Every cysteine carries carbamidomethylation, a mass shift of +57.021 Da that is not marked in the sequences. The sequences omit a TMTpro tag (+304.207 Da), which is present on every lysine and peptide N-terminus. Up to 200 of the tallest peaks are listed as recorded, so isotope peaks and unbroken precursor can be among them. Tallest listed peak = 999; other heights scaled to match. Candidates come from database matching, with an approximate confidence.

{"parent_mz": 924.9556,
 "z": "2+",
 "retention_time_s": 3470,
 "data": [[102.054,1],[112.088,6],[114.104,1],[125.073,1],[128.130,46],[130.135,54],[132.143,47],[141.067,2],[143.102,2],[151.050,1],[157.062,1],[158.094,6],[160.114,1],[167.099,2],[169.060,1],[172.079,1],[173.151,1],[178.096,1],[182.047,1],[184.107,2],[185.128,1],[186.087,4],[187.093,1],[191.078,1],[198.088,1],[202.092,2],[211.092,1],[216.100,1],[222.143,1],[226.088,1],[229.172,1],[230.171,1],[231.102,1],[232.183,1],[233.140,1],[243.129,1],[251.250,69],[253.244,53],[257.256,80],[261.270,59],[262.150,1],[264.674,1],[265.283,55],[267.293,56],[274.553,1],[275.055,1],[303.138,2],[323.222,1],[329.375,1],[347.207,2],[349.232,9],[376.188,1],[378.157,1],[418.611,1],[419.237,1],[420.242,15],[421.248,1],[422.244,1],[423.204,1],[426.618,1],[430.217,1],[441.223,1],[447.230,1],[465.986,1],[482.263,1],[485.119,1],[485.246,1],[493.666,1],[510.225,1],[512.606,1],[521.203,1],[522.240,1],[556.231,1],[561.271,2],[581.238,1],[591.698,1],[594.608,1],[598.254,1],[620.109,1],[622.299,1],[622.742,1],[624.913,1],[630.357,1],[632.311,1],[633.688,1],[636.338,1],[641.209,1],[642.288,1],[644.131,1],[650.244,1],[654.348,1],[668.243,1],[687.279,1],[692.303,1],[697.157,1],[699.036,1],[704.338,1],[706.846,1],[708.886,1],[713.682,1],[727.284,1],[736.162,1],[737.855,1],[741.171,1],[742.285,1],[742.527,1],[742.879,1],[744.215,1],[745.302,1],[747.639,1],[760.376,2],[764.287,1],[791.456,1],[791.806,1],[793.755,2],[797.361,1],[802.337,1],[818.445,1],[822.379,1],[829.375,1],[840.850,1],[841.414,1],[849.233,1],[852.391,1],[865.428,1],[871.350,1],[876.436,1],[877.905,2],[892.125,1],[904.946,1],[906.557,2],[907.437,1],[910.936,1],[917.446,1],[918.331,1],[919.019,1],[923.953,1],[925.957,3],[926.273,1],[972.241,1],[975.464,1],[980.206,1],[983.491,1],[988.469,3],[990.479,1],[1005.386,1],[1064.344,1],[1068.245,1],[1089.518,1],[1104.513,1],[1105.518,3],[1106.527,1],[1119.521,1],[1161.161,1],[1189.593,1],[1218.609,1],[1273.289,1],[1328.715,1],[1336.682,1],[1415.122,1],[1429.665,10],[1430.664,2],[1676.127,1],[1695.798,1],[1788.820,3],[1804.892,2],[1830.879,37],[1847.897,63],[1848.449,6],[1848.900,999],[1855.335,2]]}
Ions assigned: 102.05 immonium E, 112.09 immonium R-NH3, 128.13 tag reporter, 130.14 tag reporter, 132.14 tag reporter, 158.09 y1-NH3, 262.15 y2, 376.19 y3, 420.24 b1, 421.25 b1 iso1, 447.23 y4, 561.27 y5, 632.31 y6, 760.38 b4, 975.46 b6, 988.47 y9, 1089.52 y10, 1104.51 b7, 1429.67 y13, 1430.66 y13 iso1, 1848.90 precursor
Peptide: DPNETNEIANANSR
Certainty: 60%
Measured neutral mass: 1847.897 Da

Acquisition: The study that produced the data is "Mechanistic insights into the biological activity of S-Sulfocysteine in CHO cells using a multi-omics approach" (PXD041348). The sample is from Cricetulus griseus. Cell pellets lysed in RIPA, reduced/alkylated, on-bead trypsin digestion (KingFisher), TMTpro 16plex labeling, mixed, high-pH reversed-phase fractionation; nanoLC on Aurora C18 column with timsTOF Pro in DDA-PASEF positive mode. Experimental condition: run type: fraction series; strain: CHO-K1 GS; material: cells; extract: tryptic peptides, high pH reversed-phase fraction; fraction: fraction 1. Proteolytic enzyme: trypsin. MS instrument: timsTOF Pro.